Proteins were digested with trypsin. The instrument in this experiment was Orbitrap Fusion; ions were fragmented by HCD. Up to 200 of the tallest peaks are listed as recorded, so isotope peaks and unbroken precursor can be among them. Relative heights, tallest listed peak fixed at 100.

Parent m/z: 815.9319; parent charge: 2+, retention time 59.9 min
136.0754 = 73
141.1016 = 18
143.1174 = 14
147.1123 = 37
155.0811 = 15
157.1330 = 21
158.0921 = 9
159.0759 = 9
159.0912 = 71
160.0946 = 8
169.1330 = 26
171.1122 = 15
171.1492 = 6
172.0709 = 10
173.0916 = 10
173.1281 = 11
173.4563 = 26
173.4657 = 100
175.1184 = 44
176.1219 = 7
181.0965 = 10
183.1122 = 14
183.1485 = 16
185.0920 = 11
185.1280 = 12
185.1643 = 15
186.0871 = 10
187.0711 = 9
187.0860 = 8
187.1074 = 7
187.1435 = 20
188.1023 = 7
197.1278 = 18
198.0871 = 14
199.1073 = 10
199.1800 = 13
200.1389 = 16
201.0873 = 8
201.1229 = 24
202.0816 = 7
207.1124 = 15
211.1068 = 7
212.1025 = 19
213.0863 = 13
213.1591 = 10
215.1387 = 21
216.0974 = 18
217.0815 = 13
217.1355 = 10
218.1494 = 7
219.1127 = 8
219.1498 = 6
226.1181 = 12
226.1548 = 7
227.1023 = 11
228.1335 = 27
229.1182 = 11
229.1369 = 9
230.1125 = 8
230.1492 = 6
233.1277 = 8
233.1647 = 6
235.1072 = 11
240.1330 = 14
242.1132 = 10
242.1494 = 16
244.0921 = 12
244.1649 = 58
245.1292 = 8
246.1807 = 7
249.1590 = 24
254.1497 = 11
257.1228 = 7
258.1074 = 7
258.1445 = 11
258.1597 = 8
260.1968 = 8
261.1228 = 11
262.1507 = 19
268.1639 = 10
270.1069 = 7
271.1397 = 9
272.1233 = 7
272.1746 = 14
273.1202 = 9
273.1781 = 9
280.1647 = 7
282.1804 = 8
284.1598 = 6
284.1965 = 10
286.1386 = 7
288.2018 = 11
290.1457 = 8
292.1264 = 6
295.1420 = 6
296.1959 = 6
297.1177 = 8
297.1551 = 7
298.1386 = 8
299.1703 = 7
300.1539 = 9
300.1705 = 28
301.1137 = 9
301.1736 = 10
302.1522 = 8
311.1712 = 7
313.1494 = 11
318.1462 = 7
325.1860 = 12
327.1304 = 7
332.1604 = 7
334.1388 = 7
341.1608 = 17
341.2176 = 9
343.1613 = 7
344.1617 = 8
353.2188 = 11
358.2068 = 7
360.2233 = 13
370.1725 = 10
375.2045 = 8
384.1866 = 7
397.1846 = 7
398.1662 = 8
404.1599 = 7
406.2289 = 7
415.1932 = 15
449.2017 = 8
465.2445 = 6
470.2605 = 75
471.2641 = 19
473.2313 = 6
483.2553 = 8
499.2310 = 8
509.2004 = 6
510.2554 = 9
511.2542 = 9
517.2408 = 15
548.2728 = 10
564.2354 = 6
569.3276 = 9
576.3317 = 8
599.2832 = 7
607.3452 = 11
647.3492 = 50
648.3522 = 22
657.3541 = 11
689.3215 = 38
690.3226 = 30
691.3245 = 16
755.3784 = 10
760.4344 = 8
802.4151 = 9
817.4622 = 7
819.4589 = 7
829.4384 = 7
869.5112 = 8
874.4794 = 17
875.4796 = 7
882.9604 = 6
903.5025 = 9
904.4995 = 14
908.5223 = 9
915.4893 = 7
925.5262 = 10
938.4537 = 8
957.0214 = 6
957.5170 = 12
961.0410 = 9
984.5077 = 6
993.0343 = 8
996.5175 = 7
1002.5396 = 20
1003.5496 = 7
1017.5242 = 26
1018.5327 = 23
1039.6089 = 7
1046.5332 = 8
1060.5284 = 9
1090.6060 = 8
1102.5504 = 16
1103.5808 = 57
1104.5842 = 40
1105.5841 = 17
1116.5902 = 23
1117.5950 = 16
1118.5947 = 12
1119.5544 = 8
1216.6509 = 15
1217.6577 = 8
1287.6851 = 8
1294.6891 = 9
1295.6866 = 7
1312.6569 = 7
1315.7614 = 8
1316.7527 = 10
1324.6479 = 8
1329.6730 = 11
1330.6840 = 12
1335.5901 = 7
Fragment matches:
- 175.12: y1
- 290.15: y2
- 647.35: y5
- 760.43: y6
- 874.48: y7
- 1002.54: y8
- 1103.58: y9
- 159.08: b2
- 230.11: b3
- 415.19: b5
- 984.51: b10
- 158.09: y1-NH3
- 273.12: y2-NH3
- 212.10: b3-H2O
- 327.13: b4-NH3
- 397.18: b5-H2O
- 398.17: b5-NH3
- 511.25: b6-NH3
- 176.12: y1 iso1
- 648.35: y5 iso1
- 875.48: y7 iso1
- 1003.55: y8 iso1
- 1104.58: y9 iso1
- 1105.58: y9 iso2
Sequence: GTANAITQNIPFIDR
Certainty: confident
PTMs: none | Chemical formula: C71H115N21O23 | Calculated monoisotopic mass: 1629.8475 Da | Matched intensity: 15% | Cleavages seen: 10 of 14 | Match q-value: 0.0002 | Precursor neutral mass: 1629.849 Da | Order not shown by the fragments: G1-T2, N4-A5, P11-I13